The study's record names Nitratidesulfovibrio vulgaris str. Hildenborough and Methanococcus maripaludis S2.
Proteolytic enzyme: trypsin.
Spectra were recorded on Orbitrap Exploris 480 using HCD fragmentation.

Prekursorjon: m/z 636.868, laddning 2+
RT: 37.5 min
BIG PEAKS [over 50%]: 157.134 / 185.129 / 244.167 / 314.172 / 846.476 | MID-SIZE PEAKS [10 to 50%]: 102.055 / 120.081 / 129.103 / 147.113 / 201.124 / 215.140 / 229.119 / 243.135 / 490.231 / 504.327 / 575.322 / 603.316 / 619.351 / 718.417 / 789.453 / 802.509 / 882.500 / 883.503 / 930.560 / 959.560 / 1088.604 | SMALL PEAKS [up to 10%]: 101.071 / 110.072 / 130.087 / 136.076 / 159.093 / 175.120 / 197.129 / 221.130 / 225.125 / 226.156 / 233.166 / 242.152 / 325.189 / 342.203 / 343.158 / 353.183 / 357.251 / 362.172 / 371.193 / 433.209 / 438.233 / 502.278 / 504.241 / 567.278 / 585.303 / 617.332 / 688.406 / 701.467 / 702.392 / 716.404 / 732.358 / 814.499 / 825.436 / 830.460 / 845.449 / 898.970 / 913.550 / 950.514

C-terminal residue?
Lysine (K).

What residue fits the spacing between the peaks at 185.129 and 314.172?
The peaks are 129.043 apart, matching glutamate (E) with residue mass 129.043.

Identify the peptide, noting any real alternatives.
ALELGAVDFIPK, probability 99%

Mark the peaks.
102.06 (imm E) | 120.08 (imm F) | 129.10 (y1-H2O) | 130.09 (y1-NH3) | 147.11 (y1) | 157.13 (a2) | 185.13 (b2) | 215.14 (internal LE-CO) | 225.13 (internal LE-H2O) | 226.16 (y2-H2O) | 242.15 (internal LGA) | 243.14 (internal LE) | 244.17 (y2) | 314.17 (b3) | 357.25 (y3) | 362.17 (internal VDF) | 371.19 (internal ELGA) | 433.21 (internal AVDF) | 619.35 (y5) | 718.42 (y6) | 789.45 (y7) | 846.48 (y8) | 959.56 (y9) | 1088.60 (y10)

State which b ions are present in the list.
b2 and b3.